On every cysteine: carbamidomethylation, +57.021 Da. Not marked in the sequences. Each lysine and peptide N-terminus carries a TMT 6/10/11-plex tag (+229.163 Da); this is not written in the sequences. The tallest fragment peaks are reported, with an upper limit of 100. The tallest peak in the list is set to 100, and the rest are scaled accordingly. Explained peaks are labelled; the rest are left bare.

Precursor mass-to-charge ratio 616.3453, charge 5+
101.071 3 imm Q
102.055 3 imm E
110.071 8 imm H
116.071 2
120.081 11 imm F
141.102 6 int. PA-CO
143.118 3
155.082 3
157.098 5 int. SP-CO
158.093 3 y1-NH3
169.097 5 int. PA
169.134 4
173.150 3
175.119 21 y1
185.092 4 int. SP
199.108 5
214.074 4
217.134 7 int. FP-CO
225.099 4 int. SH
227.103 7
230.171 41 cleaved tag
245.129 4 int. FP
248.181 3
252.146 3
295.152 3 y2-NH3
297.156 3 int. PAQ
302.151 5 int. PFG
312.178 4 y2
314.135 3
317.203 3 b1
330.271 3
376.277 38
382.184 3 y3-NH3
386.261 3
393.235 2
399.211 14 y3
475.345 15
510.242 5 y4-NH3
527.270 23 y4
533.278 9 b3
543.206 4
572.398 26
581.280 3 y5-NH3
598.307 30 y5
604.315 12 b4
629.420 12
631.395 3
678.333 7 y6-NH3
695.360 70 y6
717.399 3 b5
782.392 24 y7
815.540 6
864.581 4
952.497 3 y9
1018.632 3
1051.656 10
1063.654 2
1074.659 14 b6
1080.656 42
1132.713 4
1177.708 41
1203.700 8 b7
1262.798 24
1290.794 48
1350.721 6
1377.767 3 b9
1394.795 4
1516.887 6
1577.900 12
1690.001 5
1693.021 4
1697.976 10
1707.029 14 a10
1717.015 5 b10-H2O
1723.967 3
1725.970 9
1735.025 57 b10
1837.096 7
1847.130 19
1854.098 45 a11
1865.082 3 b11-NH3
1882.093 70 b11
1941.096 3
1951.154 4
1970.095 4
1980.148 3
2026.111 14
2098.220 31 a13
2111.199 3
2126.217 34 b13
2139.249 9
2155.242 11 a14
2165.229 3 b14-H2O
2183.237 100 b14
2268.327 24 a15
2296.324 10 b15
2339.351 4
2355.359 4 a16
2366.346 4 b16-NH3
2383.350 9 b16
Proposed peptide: SSEAIKESSKFPFGISPAQSHR
How sure: 0.99
PTMs: only the fixed ones | Monoisotopic mass: 3076.6914 Da | Matched intensity: 64% | Bonds covered: 18 of 21 | Species: Homo sapiens | Measured neutral mass: 3076.690 Da | Order not shown by the fragments: S2-E3, P12-F13

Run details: This one is from Homo sapiens. Conditions of this sample: strain: iPSC line with NKX2-1 GFP and SFTPC tdTomato reporters; material: iPSC-derived alveolar epithelial type 2 cells; genotype: doxycycline-inducible KRAS G12D in AAVS1; extract: whole proteome; tmt mix: doxycycline vs vehicle. Digest: trypsin. These spectra were measured on Q Exactive HF-X. Fragment peaks have been charge-reduced to 1+ wherever their charge could be determined.